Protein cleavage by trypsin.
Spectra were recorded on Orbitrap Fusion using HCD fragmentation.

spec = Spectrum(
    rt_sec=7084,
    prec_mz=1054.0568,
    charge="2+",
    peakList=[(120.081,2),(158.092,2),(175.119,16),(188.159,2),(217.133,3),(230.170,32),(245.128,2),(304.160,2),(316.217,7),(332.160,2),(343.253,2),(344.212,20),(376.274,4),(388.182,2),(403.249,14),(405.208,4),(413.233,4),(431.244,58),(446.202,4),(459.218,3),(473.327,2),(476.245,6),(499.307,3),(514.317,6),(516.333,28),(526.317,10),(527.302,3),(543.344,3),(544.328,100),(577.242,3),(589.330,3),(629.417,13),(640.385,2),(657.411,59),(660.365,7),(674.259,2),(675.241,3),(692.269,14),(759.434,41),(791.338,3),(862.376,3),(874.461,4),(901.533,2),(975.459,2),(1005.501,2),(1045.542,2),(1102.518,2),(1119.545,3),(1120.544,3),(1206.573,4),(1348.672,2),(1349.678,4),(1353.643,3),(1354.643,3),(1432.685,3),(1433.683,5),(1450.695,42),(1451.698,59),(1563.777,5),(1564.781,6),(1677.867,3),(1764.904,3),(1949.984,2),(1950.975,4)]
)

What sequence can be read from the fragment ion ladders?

Precursor at m/z 1054.0568 and 2+, hence neutral mass 2106.099 Da.

y series (read from the C-terminus; start 19.018, water plus a proton):
y1 175.119: +156.101 = R
y2 304.160: +129.041 = E
y3 405.208: +101.048 = T
y4 476.245: +71.037 = A
y5 589.330: +113.085 = L/I
y6 660.365: +71.035 = A
y7 759.434: +99.069 = V
y8 874.461: +115.027 = D
y9 1005.501: +131.040 = M
y10 1119.545: +114.044 = N
y11 1206.573: +87.028 = S
y12 1353.643: +147.070 = F
y13 1450.695: +97.052 = P
y14 1563.777: +113.082 = L/I
MH+ minus the last y ion: 543.33 = a gap, not read here

Series: b; read from: N-terminus; start: a proton (1.007):
b1 344.212: +343.205 = N with the terminal +229.16
b2 431.244: +87.032 = S
b3 544.328: +113.084 = L/I
b4 657.411: +113.083 = L/I
b6 901.533: +244.122 = possibly F + P, or L/I + M
b 1348.672: +447.139 = a gap, not read here

The spectrum matches (+229.16)-NSLIPFSNMDVALATER, whose calculated mass is 2106.098 Da. Note that the steps do not separate L from I.

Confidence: 0.99
Assigned peaks: 120.081 -> Imm-F, 158.092 -> y1-NH3, 175.119 -> y1, 217.133 -> internal-PF-CO, 230.170 -> cleaved tag, 245.128 -> internal-PF, 304.160 -> y2, 316.217 -> a1, 332.160 -> internal-PFS, 344.212 -> b1, 388.182 -> y3-NH3, 403.249 -> a2, 405.208 -> y3, 413.233 -> b2-H2O, 431.244 -> b2, 446.202 -> internal-PFSN, 459.218 -> y4-NH3, 476.245 -> y4, 516.333 -> a3, 526.317 -> b3-H2O, 527.302 -> b3-NH3, 544.328 -> b3, 577.242 -> internal-PFSNM, 589.330 -> y5, 629.417 -> a4, 640.385 -> b4-NH3, 657.411 -> b4, 660.365 -> y6, 692.269 -> internal-PFSNMD, 759.434 -> y7, 874.461 -> y8, 901.533 -> b6, 1005.501 -> y9, 1045.542 -> p-NH3++, 1102.518 -> y10-NH3, 1119.545 -> y10, 1120.544 -> y10 13C, 1206.573 -> y11, 1348.672 -> b10, 1353.643 -> y12, 1354.643 -> y12 13C, 1432.685 -> y13-H2O, 1433.683 -> y13-H2O 13C, 1450.695 -> y13, 1451.698 -> y13 13C, 1563.777 -> y14, 1564.781 -> y14 13C